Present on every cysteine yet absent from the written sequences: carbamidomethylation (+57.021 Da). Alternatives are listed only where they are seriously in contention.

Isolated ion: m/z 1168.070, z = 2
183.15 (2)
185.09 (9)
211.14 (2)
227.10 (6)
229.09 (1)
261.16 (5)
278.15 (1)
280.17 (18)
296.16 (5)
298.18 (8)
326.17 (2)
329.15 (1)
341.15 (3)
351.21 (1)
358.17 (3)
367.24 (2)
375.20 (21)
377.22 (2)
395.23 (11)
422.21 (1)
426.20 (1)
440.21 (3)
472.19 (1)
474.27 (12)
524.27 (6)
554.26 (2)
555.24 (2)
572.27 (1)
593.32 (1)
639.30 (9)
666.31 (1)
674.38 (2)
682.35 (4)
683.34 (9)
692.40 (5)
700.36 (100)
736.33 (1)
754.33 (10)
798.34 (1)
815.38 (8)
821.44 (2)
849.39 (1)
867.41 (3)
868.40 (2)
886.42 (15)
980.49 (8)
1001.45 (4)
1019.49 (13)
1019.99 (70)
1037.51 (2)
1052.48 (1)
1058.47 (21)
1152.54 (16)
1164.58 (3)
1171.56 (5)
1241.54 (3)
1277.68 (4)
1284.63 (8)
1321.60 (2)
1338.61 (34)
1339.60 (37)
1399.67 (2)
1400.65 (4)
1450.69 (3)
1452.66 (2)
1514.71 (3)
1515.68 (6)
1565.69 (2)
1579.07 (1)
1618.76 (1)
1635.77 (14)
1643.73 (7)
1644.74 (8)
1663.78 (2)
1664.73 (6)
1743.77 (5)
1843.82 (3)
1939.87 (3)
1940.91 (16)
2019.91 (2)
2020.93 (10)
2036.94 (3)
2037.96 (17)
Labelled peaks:
* 261.16 = y2 +NK
* 375.20 = y3 +N
* 474.27 = y4 +V
* 700.36 = y6 +PE
* 815.38 = y7 +D
* 886.42 = y8 +A
* 1001.45 = y9 +D
* 1058.47 = y10 +G
* 1171.56 = y11 +L
* 1284.63 = y12 +L
* 1399.67 = y13 +D
* 1514.71 = y14 +D
* 1643.73 = y15 +E
* 1940.91 = y18 +PTV
* 2037.96 = y19 +P
* 1019.49 = y19 2+
* 185.09 = b2 +SP
* 298.18 = b3 +L
* 395.23 = b4 +P
* 593.32 = b6 +PT
* 692.40 = b7 +V
* 821.44 = b8 +E
* 1164.58 = b11 +DDL
* 1635.77 = b16
* 358.17 = y3-NH3
* 682.35 = y6-H2O
* 683.34 = y6-NH3
* 2020.93 = y19-NH3
* 280.17 = b3-H2O
* 377.22 = b4-H2O
* 674.38 = b7-H2O
* 367.24 = a4
* 183.15 = int. PL-CO
* 211.14 = int. PL
* 227.10 = int. PE
* 229.09 = int. NN
* 278.15 = int. PPT-H2O
* 296.16 = int. PPT
* 326.17 = int. PEV
* 440.21 = int. PEVN
* 524.27 = int. PPTVE
* 554.26 = int. PEVNN
* 639.30 = int. PPTVED
* 1644.74 = y15 isotope
Putative IDs:
- SPLPPTVEDDLLGDADPEVNNK [0.99]
Modifications: none
Elemental formula: C100H159N25O39
Monoisotopic mass: 2334.1227 Da
Bond coverage: 17 of 21
Protein match: EDE1 protein (SMACR_08160, A0A8S8ZCT8)
Location: 511-532
Observed mass: 2334.125 Da

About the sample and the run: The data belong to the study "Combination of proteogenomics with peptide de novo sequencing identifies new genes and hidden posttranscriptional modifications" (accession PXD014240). Taxonomy: Sordaria macrospora. The sample: strain: R19027 (wild type); genotype: wild type; genome: PRJNA391581; material: mycelium; time: 7 days; medium: BMM liquid medium; method: trypsin digestion, pH 8. Protein cleavage by trypsin.